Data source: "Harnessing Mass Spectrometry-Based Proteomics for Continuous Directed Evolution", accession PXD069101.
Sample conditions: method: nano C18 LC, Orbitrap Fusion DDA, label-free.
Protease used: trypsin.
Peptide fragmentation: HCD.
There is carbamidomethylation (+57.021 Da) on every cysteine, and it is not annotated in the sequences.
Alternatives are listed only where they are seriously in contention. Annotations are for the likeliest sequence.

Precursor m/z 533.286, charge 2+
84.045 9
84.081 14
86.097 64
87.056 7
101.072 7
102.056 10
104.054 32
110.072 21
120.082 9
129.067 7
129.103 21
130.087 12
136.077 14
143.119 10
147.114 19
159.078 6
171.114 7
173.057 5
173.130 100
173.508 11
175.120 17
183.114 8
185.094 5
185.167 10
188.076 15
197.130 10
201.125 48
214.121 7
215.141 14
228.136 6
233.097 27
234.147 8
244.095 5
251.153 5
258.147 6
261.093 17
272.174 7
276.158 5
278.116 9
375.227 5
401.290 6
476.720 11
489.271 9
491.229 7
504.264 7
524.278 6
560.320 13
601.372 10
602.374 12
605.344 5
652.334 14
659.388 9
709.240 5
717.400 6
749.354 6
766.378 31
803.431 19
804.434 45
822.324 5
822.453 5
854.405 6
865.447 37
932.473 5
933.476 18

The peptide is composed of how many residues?
Peptide length = 9 residues.

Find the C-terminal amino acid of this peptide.
Lysine, written K.

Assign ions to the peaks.
y1 +K = 147.11 | y2 +E = 276.16 | y3 +V = 375.23 | y4 +N = 489.27 | y5 +Y = 652.33 | y6 +N = 766.38 | y7 +V = 865.45 | b2 +SL = 201.13 | y1-H2O = 129.10 | y1-NH3 = 130.09 | y2-H2O = 258.15 | y6-NH3 = 749.35 | b2-H2O = 183.11 | a2 = 173.13 | parent-H2O^2 = 524.28 | int VN = 214.12 | int NY = 278.12 | int VNYN = 491.23 | Imm-E-H2O = 84.05 | Imm-K-NH3 = 84.08 | Imm-L/I = 86.10 | Imm-N = 87.06 | Imm-E = 102.06 | Imm-Y = 136.08

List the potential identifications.
SLVNYNVEK, 99%